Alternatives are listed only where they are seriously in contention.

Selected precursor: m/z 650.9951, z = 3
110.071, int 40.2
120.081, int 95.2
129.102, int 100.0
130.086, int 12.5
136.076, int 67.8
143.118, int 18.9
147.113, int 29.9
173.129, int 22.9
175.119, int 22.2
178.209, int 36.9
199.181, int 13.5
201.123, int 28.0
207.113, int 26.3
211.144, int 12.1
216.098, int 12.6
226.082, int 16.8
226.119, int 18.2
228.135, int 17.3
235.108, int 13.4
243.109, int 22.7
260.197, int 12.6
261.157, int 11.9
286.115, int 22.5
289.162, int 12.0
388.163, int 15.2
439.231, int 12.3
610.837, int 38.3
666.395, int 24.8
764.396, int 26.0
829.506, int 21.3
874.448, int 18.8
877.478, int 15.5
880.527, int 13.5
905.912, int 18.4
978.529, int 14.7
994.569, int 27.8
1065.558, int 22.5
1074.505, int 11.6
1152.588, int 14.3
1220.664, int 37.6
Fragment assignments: no assignments
Top candidate: unidentified

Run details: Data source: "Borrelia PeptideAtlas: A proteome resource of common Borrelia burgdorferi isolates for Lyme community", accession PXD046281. The sample under study is from Borreliella burgdorferi. Sample conditions: run type: fraction series; strain: B31-5A4; extract: total proteome, high pH reversed-phase fractionation; fraction: fraction 5.